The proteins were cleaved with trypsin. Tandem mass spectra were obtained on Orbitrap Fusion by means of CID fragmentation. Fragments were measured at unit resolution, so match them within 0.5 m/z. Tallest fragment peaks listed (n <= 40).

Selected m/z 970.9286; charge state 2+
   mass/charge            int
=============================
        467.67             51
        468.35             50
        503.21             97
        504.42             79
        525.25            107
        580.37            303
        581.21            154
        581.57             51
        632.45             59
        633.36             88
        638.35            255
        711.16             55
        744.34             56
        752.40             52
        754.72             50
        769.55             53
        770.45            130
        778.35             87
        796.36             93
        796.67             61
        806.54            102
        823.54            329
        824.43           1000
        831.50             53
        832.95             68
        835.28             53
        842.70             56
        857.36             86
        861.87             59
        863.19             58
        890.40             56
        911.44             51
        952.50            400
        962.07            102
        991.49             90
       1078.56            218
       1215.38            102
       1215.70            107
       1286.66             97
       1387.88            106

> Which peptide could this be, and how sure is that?
MSTAYTAHSC(+57.02)AVQEQTR
Match confidence: 99%
Lower-ranked matches: nothing close

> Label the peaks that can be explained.
831.50 [y7], 991.49 [y8], 1078.56 [y9], 1215.70 [y10], 1286.66 [y11], 1387.88 [y12], 861.87 [y15++], 863.19 [b8], 769.55 [b14++], 638.35 [b6-NH3], 824.43 [b15-H2O++], 962.07 [parent-H2O++]

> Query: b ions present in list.
b8 and b14.